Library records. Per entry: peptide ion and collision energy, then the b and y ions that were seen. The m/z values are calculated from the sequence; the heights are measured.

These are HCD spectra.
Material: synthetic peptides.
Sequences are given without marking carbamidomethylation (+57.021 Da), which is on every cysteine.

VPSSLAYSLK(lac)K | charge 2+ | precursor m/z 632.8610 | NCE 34
(147.113 47.0) <y1>;
(197.128 38.8) <b2>;
(284.160 12.2) <b3>;
(347.229 64.6) <y2>;
(371.193 6.1) <b4>;
(460.313 17.4) <y3>;
(484.277 6.8) <b5>;
(547.345 38.7) <y4>;
(583.327 59.7) <y10^2>;
(710.408 54.8) <y5>;
(781.445 76.0) <y6>;
(894.529 20.0) <y7>;
(981.562 61.4) <y8>;
(1068.594 100.0) <y9>;
(1165.646 23.1) <y10>

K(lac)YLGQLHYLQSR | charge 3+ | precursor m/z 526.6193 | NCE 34
(175.119 42.4) <y1>;
(262.151 11.3) <y2>;
(364.187 18.4) <b2>;
(390.210 13.5) <y3>;
(402.212 38.1) <y6^2>;
(458.754 9.7) <y7^2>;
(477.271 7.4) <b3>;
(503.294 40.9) <y4>;
(522.783 5.0) <y8^2>;
(551.294 48.3) <y9^2>;
(607.836 65.4) <y10^2>;
(662.351 13.8) <b5>;
(666.357 100.0) <y5>;
(689.367 29.5) <y11^2>;
(803.416 83.6) <y6>;
(916.500 27.1) <y7>;
(1101.580 18.6) <y9>

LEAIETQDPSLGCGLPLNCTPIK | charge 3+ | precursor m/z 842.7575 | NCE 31
(147.113 27.1) <y1>;
(243.134 26.0) <b2>;
(260.197 9.0) <y2>;
(314.171 35.4) <b3>;
(357.250 9.7) <y3>;
(427.255 11.4) <b4>;
(458.297 4.2) <y4>;
(471.758 40.0) <y8^2>;
(528.299 3.8) <y9^2>;
(556.298 5.0) <b5>;
(618.328 2.3) <y5>;
(657.345 9.6) <b6>;
(665.336 1.0) <y12^2>;
(732.371 15.2) <y6>;
(765.394 1.0) <y14^2>;
(785.404 6.0) <b7>;
(813.921 2.3) <y15^2>;
(845.455 12.6) <y7>;
(871.434 2.5) <y16^2>;
(900.431 7.4) <b8>;
(942.508 100.0) <y8>;
(997.484 2.4) <b9>;
(1084.516 4.2) <b10>;
(1112.613 9.0) <y10>;
(1197.600 3.5) <b11>;
(1207.091 0.7) <y22^2>;
(1272.644 4.8) <y11>;
(1329.665 10.1) <y12>;
(1471.673 0.7) <b14>

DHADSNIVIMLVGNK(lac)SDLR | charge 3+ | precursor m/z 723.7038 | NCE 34
(175.119 11.2) <y1>;
(253.093 6.4) <b2>;
(288.203 38.5) <y2>;
(320.620 0.7) <b6^2>;
(324.130 4.1) <b3>;
(345.693 0.6) <y5^2>;
(377.162 7.7) <b7^2>;
(402.714 0.8) <y6^2>;
(403.230 3.9) <y3>;
(426.696 26.9) <b8^2>;
(431.225 0.7) <y7^2>;
(439.157 3.7) <b4>;
(480.759 2.5) <y8^2>;
(483.238 17.8) <b9^2>;
(490.262 11.3) <y4>;
(526.189 2.7) <b5>;
(537.301 0.9) <y9^2>;
(548.758 2.6) <b10^2>;
(640.232 28.2) <b6>;
(690.378 6.3) <y5>;
(753.316 65.7) <b7>;
(804.421 16.9) <y6>;
(852.385 73.4) <b8>;
(861.442 100.0) <y7>;
(960.511 54.2) <y8>;
(965.469 42.8) <b9>;
(1073.595 24.2) <y9>;
(1096.509 18.9) <b10>;
(1204.635 18.7) <y10>;
(1209.593 5.6) <b11>;
(1308.662 0.8) <b12>;
(1317.719 10.1) <y11>;
(1416.788 0.7) <y12>

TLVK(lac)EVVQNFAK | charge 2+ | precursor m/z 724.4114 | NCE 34
(147.113 17.6) <y1>;
(215.139 100.0) <b2>;
(218.150 12.8) <y2>;
(314.207 12.0) <b3>;
(365.218 11.1) <y3>;
(479.261 23.1) <y4>;
(514.324 6.0) <b4>;
(567.811 12.4) <y9^2>;
(607.320 28.5) <y5>;
(617.346 2.4) <y10^2>;
(643.366 4.9) <b5>;
(706.388 40.4) <y6>;
(742.435 4.4) <b6>;
(805.457 44.1) <y7>;
(934.499 78.5) <y8>;
(1134.615 64.0) <y9>;
(1233.684 27.1) <y10>

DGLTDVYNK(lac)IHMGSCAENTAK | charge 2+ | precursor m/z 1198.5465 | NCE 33
(147.113 54.0) <y1>;
(173.056 15.2) <b2>;
(218.150 43.7) <y2>;
(286.140 100.0) <b3>;
(319.198 41.7) <y3>;
(387.187 50.9) <b4>;
(433.241 48.6) <y4>;
(502.214 85.9) <b5>;
(562.283 27.5) <y5>;
(601.283 43.3) <b6>;
(633.320 22.7) <y6>;
(764.346 15.3) <b7>;
(878.389 13.2) <b8>;
(937.404 17.2) <y9>;
(1078.505 30.0) <b9>;
(1328.648 11.3) <b11>

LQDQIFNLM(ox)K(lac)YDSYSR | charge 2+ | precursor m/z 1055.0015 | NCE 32
(175.119 30.2) <y1>;
(242.150 100.0) <b2>;
(262.151 33.1) <y2>;
(357.177 83.2) <b3>;
(425.214 26.1) <y3>;
(485.235 89.0) <b4>;
(512.246 80.8) <y4>;
(598.320 45.6) <b5>;
(625.790 1.5) <y9^2>;
(627.273 60.2) <y5>;
(741.869 0.9) <b11^2>;
(745.388 20.8) <b6>;
(756.345 1.1) <y11^2>;
(790.337 84.2) <y6>;
(812.887 7.0) <y12^2>;
(842.898 5.2) <b13^2>;
(859.431 15.2) <b7>;
(934.430 0.5) <y14^2>;
(967.946 4.6) <b15^2>;
(972.515 17.5) <b8>;
(990.453 33.4) <y7>;
(998.459 9.4) <y15^2>;
(1137.488 49.7) <y8>;
(1250.572 54.2) <y9>;
(1319.666 3.9) <b10>;
(1364.615 75.4) <y10>;
(1511.683 74.8) <y11>;
(1624.768 19.4) <y12>;
(1684.789 0.6) <b13>;
(1752.826 9.0) <y13>;
(1867.853 7.8) <y14>;
(1934.884 0.9) <b15>

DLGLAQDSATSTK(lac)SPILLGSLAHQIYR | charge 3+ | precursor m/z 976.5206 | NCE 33
(175.119 73.6) <y1>;
(229.118 49.6) <b2>;
(286.140 100.0) <b3>;
(338.182 15.4) <y2>;
(399.224 20.4) <b4>;
(451.266 13.5) <y3>;
(470.261 15.9) <b5>;
(579.325 18.8) <y4>;
(716.384 15.3) <y5>;
(740.935 14.9) <y13^2>;
(787.421 21.6) <y6>;
(978.549 13.3) <y17^2>;
(987.537 14.1) <y8>;
(1044.558 77.0) <y9>;
(1157.643 41.2) <y10>;
(1165.621 15.8) <y21^2>;
(1265.169 14.4) <y23^2>;
(1270.727 24.0) <y11>;
(1480.863 47.1) <y13>;
(1567.896 32.8) <y14>